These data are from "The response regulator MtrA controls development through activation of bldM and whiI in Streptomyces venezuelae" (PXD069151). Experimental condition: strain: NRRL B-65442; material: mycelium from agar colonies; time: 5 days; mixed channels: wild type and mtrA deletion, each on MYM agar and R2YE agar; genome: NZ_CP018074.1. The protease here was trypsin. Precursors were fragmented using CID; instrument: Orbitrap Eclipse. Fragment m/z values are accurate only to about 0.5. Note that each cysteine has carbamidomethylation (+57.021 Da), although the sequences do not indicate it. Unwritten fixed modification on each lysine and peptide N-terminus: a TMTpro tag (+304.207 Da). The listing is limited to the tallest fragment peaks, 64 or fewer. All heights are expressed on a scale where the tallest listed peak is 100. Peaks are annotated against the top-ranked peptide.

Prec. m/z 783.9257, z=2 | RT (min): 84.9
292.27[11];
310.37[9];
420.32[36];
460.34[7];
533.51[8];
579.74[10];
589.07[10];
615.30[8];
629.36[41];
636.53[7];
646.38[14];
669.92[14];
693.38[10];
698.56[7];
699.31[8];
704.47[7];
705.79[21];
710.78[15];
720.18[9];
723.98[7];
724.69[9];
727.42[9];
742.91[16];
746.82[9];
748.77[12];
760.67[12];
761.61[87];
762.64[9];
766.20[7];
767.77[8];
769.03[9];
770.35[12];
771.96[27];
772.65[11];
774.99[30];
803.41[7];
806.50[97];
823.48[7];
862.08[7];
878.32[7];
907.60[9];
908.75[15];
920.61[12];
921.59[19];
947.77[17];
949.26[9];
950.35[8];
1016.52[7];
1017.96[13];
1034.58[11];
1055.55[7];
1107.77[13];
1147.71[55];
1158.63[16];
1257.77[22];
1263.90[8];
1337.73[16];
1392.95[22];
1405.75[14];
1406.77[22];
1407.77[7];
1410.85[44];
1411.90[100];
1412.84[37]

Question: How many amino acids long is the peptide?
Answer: It has 12 residues.

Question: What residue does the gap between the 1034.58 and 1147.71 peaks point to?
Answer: For a gap of 113.13, the match is leucine or isoleucine (L/I), with residue mass 113.08.

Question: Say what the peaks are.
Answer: 420.32 = b1; 460.34 = y4; 533.51 = b2; 761.61 = b4; 762.64 = b4+i; 774.99 = precursor-H2O²⁺; 806.50 = y8; 908.75 = b5; 921.59 = y9; 1016.52 = y10-H2O; 1034.58 = y10; 1107.77 = b8; 1147.71 = y11; 1263.90 = b10; 1392.95 = b11

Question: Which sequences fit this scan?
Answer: DLLDFAAGGVER (firm, 99%)